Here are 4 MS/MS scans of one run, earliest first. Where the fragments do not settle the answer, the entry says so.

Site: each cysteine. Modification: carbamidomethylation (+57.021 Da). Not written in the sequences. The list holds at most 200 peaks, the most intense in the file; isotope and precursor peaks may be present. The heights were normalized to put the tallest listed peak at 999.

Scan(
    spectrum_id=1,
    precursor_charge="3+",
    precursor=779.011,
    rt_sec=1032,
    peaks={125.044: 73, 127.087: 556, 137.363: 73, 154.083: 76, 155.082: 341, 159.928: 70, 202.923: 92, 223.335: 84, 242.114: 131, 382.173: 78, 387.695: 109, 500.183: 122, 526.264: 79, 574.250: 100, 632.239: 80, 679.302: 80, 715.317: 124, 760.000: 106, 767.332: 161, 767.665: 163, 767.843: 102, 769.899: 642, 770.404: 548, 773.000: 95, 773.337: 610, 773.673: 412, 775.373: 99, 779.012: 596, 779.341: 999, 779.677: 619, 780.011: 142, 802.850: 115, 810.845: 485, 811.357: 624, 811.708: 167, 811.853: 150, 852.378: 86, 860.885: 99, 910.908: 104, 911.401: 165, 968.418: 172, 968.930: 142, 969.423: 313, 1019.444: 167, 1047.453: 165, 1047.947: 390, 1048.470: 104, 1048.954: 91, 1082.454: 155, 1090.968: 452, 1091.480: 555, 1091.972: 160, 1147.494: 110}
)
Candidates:
  GPSGTDTVSGQSNSGNNGNN(deam)GKER, 50%
  GPSGTDTVSGQSNSGNN(deam)GNNGKER, 20%
  GPSGTDTVSGQSNSGNNGN(deam)NGKER, 10%
The doubt is over which residue is modified.
Protein's organism: Homo sapiens
Assignments, assuming the first: 773.337 -> parent-NH3+++; 127.087 -> a2; 810.845 -> y16++; 1090.968 -> y22++; 773.673 -> parent-NH3+++ 13C; 1047.947 -> y21++ 13C; 155.082 -> b2; 969.423 -> b11-H2O; 968.418 -> y19++; 1047.453 -> y21++; 767.332 -> y15++; 1082.454 -> y22-NH3++; 242.114 -> b3; 715.317 -> b8; 1147.494 -> y11; 760.000 -> y23+++; 910.908 -> y18++; 574.250 -> y11++; 775.373 -> y7; 773.000 -> parent-H2O+++; 382.173 -> b5-H2O

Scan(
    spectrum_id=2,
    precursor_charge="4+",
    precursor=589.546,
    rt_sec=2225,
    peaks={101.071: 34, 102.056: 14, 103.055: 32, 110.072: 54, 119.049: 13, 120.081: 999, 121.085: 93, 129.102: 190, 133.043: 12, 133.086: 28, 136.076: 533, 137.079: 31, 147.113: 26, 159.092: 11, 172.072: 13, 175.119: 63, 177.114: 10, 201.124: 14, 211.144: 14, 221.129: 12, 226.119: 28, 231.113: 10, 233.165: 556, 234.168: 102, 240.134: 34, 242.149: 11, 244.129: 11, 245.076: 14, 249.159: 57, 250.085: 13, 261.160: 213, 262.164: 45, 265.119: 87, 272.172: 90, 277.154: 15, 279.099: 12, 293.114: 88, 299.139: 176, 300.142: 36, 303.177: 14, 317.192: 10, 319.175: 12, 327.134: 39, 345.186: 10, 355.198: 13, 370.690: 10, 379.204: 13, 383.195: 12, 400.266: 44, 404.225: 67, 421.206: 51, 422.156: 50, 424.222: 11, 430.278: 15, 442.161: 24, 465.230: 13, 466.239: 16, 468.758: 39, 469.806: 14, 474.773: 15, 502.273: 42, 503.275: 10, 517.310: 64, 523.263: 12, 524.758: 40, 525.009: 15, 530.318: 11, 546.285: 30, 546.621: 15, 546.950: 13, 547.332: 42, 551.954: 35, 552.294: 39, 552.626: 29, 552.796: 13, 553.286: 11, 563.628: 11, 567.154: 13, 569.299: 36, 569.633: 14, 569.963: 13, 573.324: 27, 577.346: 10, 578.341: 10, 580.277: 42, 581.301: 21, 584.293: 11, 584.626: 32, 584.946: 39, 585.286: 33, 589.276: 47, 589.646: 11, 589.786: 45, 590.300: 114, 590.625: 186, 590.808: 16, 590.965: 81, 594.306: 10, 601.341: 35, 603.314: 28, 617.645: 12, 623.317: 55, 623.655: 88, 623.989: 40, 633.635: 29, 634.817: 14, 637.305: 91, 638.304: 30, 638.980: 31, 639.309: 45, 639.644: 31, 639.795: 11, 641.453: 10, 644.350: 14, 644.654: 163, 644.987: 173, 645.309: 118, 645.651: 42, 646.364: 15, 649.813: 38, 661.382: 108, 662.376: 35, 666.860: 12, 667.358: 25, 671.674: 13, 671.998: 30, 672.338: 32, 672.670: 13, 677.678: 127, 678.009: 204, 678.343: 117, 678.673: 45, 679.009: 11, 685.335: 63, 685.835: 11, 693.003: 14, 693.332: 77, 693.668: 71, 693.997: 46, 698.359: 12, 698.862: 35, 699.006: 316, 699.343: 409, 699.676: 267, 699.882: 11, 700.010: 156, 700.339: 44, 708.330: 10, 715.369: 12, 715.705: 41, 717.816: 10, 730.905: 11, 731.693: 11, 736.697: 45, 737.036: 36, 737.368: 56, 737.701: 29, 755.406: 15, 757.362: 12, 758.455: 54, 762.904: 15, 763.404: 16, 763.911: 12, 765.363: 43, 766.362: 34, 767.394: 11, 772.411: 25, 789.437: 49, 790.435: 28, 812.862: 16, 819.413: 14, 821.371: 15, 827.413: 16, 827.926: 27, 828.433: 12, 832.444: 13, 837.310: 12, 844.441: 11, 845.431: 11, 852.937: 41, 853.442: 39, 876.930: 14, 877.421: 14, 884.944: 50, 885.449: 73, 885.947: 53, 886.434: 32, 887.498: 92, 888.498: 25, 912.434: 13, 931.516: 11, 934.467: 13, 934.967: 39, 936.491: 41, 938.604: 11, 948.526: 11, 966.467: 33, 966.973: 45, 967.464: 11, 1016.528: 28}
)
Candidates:
  FLYYDEKKM(ox)ANFQNFKPR, 99%
Chemical formula: C110H159N27O29S
Protein's organism: Homo sapiens
Stretches of unproven order: M9-N11
Assignments: 120.081 -> Imm-F; 233.165 -> a2; 136.076 -> Imm-Y; 699.343 -> y16+++ 13C; 699.006 -> y16+++; 699.676 -> y16+++ 13C2; 261.160 -> b2; 299.139 -> internal YY-CO; 644.987 -> y15+++ 13C; 644.654 -> y15+++; 700.010 -> y16+++ 13C3; 661.382 -> y5; 234.168 -> a2 13C; 121.085 -> Imm-F 13C; 272.172 -> y2; 885.449 -> y14++ 13C; 175.119 -> y1; 249.159 -> internal LY-CO; 737.368 -> y17+++ 13C2; 885.947 -> y14++ 13C2; 884.944 -> y14++; 789.437 -> y6; 966.973 -> y15++ 13C; 736.697 -> y17+++; 262.164 -> b2 13C; 400.266 -> y3; 547.332 -> y4; 936.491 -> y7; 327.134 -> internal YY; 468.758 -> y7++; 552.294 -> y13+++ 13C; 737.036 -> y17+++ 13C; 300.142 -> internal YY-CO 13C; 698.862 -> y11++; 551.954 -> y13+++; 101.071 -> Imm-Q; 966.467 -> y15++; 137.079 -> Imm-Y 13C; 552.626 -> y13+++ 13C2; 737.701 -> y17+++ 13C3; 790.435 -> y6 13C; 772.411 -> y6-NH3; 442.161 -> internal YYD; 466.239 -> y11+++; 763.404 -> y12++ 13C; 762.904 -> y12++; 277.154 -> internal LY; 102.056 -> Imm-E; 634.817 -> y10++; 644.350 -> y5-NH3; 245.076 -> internal DE; 763.911 -> y12++ 13C2; 666.860 -> y11-CH4SO++; 279.099 -> internal YD; 221.129 -> y5+++; 530.318 -> y4-NH3; 730.905 -> y12-CH4SO++; 424.222 -> b3

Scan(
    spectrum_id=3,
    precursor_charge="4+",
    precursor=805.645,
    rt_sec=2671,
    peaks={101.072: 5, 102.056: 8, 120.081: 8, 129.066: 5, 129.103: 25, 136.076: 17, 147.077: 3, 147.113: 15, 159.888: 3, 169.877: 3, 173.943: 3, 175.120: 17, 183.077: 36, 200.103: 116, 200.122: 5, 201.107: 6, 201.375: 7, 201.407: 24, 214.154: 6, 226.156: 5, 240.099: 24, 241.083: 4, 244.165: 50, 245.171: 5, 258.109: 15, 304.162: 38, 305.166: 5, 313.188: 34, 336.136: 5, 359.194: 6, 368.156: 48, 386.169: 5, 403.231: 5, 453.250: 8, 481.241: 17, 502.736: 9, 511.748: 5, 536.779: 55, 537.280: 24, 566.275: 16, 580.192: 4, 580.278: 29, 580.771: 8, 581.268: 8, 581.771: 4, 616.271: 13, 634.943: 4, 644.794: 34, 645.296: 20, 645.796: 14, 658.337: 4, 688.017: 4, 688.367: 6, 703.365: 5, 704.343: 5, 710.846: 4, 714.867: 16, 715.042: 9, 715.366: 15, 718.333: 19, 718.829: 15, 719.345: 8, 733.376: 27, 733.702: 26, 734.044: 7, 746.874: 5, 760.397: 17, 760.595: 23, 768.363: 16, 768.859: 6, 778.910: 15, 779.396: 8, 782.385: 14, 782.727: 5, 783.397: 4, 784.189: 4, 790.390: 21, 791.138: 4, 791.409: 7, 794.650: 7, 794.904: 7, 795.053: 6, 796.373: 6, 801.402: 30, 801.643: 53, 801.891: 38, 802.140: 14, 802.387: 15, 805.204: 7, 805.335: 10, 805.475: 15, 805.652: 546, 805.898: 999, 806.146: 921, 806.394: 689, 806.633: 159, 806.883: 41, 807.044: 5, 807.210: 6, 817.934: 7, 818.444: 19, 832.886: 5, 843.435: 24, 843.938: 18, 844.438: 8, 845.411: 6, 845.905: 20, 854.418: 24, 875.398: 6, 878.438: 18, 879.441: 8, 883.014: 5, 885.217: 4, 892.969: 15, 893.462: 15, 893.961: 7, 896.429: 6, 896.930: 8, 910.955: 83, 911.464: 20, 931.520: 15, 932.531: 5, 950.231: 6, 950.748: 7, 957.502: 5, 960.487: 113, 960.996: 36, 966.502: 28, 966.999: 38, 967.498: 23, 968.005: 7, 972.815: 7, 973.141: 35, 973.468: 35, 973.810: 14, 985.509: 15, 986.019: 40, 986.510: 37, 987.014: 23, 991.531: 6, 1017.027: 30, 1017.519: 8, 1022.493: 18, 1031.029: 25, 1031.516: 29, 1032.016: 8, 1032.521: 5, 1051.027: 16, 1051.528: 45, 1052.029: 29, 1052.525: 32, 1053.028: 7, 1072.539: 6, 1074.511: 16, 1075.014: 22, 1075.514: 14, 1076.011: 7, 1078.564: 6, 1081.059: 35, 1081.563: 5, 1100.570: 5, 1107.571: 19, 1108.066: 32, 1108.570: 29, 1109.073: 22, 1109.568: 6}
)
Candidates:
  SNREEMKFHEFVEKLQDIQQRGGEER, 90%
Chemical formula: C136H215N43O46S
Protein's organism: Homo sapiens
Stretches of unproven order: S1-E5, M6-K7, L15-D17, I18-E24
Assignments: 805.898 -> parent++++ 13C; 806.146 -> parent++++ 13C2; 806.394 -> parent++++ 13C3; 805.652 -> parent++++; 536.779 -> y9++; 304.162 -> y2; 966.999 -> y16++ 13C; 644.794 -> b10++; 801.402 -> parent-NH3++++; 580.278 -> b9++; 966.502 -> y16++; 733.376 -> y18+++; 1031.029 -> y17++; 537.280 -> y9++ 13C; 843.435 -> y14++; 967.498 -> y16++ 13C2; 1075.014 -> b17++ 13C; 645.296 -> b10++ 13C; 718.333 -> b11++; 843.938 -> y14++ 13C; 1022.493 -> y17-NH3++; 175.120 -> y1; 714.867 -> y12++; 1074.511 -> b17++; 892.969 -> y15++; 715.366 -> y12++ 13C; 718.829 -> b11++ 13C; 778.910 -> y13++; 1075.514 -> b17++ 13C2; 645.796 -> b10++ 13C2; 782.385 -> y19+++; 616.271 -> b5; 502.736 -> b8-H2O++; 844.438 -> y14++ 13C2; 896.930 -> b14++ 13C; 120.081 -> Imm-F; 102.056 -> Imm-E; 968.005 -> y16++ 13C3; 972.815 -> b24+++; 1076.011 -> b17++ 13C3; 1072.539 -> y9; 896.429 -> b14++; 875.398 -> b7; 305.166 -> y2 13C; 957.502 -> y16-H2O++; 101.072 -> Imm-Q; 511.748 -> b8++

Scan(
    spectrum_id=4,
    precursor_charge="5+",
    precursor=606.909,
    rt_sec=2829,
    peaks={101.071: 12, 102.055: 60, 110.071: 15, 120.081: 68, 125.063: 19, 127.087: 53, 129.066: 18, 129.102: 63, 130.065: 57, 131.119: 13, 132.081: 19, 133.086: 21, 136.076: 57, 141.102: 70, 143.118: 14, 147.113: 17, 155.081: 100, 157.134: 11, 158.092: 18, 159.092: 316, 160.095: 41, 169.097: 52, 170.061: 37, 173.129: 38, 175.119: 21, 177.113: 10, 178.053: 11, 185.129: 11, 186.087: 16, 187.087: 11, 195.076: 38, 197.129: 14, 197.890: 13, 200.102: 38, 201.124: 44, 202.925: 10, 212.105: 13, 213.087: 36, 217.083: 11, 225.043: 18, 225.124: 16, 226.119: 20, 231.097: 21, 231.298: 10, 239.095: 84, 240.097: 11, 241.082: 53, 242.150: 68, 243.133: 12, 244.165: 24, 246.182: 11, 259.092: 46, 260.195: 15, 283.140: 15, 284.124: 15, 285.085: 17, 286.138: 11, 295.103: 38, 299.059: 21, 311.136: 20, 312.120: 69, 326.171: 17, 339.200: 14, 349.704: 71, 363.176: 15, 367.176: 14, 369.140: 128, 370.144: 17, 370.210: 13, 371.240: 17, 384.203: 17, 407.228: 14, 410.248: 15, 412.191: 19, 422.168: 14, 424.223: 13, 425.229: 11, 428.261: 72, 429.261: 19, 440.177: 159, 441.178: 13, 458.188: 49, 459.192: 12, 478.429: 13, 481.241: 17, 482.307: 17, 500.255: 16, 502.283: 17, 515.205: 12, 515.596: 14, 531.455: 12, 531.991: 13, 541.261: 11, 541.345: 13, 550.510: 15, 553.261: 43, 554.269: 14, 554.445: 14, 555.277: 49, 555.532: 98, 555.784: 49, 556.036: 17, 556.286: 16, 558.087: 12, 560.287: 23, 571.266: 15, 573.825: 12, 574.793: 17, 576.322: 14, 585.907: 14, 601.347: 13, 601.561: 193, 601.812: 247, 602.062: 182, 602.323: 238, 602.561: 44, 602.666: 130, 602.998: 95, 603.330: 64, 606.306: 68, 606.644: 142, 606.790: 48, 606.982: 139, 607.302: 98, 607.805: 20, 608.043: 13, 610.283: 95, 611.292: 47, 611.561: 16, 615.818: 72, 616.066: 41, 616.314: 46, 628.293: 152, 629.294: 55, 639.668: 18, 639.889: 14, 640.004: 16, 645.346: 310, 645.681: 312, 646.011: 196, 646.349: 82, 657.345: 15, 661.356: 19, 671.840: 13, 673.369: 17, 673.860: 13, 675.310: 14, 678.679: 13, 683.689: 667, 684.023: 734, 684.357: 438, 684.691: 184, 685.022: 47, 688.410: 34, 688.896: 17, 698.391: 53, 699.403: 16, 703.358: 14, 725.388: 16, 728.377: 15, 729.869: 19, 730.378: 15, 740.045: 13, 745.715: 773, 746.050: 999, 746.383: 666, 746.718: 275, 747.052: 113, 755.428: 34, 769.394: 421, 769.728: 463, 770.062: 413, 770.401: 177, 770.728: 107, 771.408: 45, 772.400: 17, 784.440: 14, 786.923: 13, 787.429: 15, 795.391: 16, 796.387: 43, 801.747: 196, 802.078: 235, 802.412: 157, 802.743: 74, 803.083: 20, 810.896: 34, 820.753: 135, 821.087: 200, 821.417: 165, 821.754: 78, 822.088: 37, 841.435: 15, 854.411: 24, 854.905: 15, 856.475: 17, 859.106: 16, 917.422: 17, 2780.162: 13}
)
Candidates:
  EEAGALGPAWDESQLRSYSFPTRPIPR, 90%
Chemical formula: C135H204N38O42
Protein's organism: Homo sapiens
Stretches of unproven order: A3-A5, E12-R23, P24-P26
Assignments: 746.050 -> y18+++ 13C; 745.715 -> y18+++; 684.023 -> y17+++ 13C; 683.689 -> y17+++; 746.383 -> y18+++ 13C2; 769.728 -> y19+++ 13C; 684.357 -> y17+++ 13C2; 769.394 -> y19+++; 770.062 -> y19+++ 13C2; 159.092 -> Imm-W; 645.681 -> y16+++ 13C; 645.346 -> y16+++; 746.718 -> y18+++ 13C3; 802.078 -> y20+++ 13C; 821.087 -> y21+++ 13C; 646.011 -> y16+++ 13C2; 801.747 -> y20+++; 684.691 -> y17+++ 13C3; 770.401 -> y19+++ 13C3; 821.417 -> y21+++ 13C2; 440.177 -> b5-H2O; 802.412 -> y20+++ 13C2; 628.293 -> b7; 820.753 -> y21+++; 369.140 -> b4-H2O; 155.081 -> internal GP; 610.283 -> b7-H2O; 646.349 -> y16+++ 13C3; 821.754 -> y21+++ 13C3; 802.743 -> y20+++ 13C3; 141.102 -> internal PA-CO; 312.120 -> b3-H2O; 120.081 -> Imm-F; 242.150 -> internal QL; 102.055 -> a1; 136.076 -> Imm-Y; 629.294 -> b7 13C; 127.087 -> internal GP-CO; 241.082 -> b2-H2O; 169.097 -> internal PA; 458.188 -> b5; 611.292 -> b7-H2O 13C; 259.092 -> b2; 553.261 -> b6-H2O; 796.387 -> b9; 160.095 -> Imm-W 13C; 200.102 -> internal AGA; 175.119 -> y1; 231.097 -> a2; 226.119 -> internal GPA; 129.066 -> internal AG; 158.092 -> y1-NH3; 482.307 -> y4; 370.144 -> b4-H2O 13C; 410.248 -> y7-NH3++; 554.269 -> b6-H2O 13C; 339.200 -> internal ALGP; 441.178 -> b5-H2O 13C; 101.071 -> Imm-Q; 459.192 -> b5 13C; 157.134 -> internal AL-CO; 217.083 -> internal ES; 185.129 -> internal AL

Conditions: The specimen is from Homo sapiens. The sample: strain: HEK293T; medium: DMEM with 10% fetal calf serum and 2 mM glutamine; method: Q Exactive, HCD, label-free. Digest: trypsin. These are HCD spectra.